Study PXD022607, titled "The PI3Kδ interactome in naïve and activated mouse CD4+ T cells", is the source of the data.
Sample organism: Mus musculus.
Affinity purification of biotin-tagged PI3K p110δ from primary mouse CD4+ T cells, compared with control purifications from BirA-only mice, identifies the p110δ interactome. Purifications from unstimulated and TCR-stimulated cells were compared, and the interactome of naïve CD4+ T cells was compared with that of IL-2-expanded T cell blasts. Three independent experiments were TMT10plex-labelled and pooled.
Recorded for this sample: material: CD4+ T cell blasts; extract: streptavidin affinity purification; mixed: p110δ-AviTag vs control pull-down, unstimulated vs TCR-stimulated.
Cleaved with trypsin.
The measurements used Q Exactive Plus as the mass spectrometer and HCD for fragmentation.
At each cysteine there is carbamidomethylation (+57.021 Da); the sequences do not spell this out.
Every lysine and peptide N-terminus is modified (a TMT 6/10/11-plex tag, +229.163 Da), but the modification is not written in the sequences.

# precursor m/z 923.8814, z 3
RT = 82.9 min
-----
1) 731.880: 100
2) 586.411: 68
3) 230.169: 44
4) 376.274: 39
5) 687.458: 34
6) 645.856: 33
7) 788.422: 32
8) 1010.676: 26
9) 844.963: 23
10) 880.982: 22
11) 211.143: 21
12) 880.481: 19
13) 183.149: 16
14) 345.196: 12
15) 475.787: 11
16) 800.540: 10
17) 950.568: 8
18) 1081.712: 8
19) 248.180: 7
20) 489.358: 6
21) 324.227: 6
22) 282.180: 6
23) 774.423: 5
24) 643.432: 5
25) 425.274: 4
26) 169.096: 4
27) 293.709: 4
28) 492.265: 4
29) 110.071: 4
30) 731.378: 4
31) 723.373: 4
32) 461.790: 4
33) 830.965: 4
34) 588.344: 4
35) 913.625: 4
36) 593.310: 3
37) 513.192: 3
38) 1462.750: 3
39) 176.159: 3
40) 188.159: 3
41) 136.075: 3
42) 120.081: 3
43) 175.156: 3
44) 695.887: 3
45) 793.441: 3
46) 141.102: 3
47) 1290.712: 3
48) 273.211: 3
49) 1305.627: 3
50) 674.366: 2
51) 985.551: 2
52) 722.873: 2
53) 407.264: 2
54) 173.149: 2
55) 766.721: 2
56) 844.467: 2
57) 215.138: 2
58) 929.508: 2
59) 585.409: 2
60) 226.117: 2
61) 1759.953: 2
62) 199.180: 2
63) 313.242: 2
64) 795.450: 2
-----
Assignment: DFTKPQDGDIIAPLITPLK
P(correct): 0.99
Modified residues: only the fixed ones | Elemental formula: C120[13C]12H216N25[15N]3O35 | Calculated mass: 2768.6297 Da | Explained intensity: 89% | Backbone bonds with an ion: 17 of 18 | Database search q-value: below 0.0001 | Organism: Mus musculus | Observed mass: 2768.622 Da
Interpreted peaks: immonium F 120.081 | internal AP-CO 141.102 | internal AP 169.096 | internal PL-CO 183.149 | internal PL 211.143 | internal IT 215.138 | internal PQ 226.117 | cleaved tag 230.169 | internal IAP 282.180 | y3(2+) 293.709 | internal PLI 324.227 | b1 345.196 | y1 376.274 | internal PLIT 425.274 | b4(2+) 475.787 | y2 489.358 | b2 492.265 | internal PQDGD 513.192 | y3 586.411 | b6(2+) 588.344 | b3 593.310 | b7(2+) 645.856 | b8(2+) 674.366 | y4 687.458 | b9-H2O(2+) 722.873 | b9-NH3(2+) 723.373 | b9(2+) 731.880 | b10(2+) 788.422 | y5 800.540 | b11(2+) 844.963 | b12(2+) 880.481 | b12(2+) iso1 880.982 | y6 913.625 | b4 950.568 | b14(2+) 985.551 | y7 1010.676 | y8 1081.712 | b7 1290.712 | b9 1462.750 | b12 1759.953